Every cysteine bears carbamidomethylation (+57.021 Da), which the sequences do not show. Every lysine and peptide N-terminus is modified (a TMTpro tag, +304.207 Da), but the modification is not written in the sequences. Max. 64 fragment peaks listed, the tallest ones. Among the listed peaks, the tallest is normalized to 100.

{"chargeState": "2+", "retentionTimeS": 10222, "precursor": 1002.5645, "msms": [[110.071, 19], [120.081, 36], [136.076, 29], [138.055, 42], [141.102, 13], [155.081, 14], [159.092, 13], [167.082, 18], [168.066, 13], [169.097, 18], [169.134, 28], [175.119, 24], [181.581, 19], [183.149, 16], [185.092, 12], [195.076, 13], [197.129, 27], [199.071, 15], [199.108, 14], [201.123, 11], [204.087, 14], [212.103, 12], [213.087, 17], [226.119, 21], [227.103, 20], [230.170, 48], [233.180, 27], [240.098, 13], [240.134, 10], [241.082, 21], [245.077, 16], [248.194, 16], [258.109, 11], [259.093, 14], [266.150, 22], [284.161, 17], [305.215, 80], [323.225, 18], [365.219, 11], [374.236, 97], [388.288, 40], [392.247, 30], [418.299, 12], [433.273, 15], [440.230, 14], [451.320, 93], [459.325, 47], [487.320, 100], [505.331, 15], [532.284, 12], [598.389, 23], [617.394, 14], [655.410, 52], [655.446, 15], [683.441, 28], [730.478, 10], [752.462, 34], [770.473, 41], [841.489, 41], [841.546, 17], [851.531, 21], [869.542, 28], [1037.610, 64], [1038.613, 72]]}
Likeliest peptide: SLPVS(ph)VPVWGFK [80%]; alternatively S(ph)LPVSVPVWGFK [20%]
Too few site-determining ions to place the modification firmly.
From protein: Proline-rich AKT1 substrate 1 (AKT1S1, Q96B36)
Protein positions: 183-194
Species: Homo sapiens
Observed mass: 2003.114 Da
Labelled peaks, taking the likeliest candidate:
ion	m/z
y1	451.320
y2	598.389
y3	655.410
y4	841.489
y6	1037.610
b1	392.247
b2	505.331
b2-H2O	487.320
b4-H2O	683.441
b5-H3PO4	770.473
b6-H3PO4	869.542
internal PVWG	440.230
immonium F	120.081
immonium W	159.092
whole tag	305.215
y6 13C	1038.613

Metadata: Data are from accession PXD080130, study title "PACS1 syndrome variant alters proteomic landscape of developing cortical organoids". Organism: Homo sapiens. The sample: material: cortical organoids. The sample was digested using trypsin. Recorded with HCD fragmentation (instrument: Orbitrap Fusion Lumos).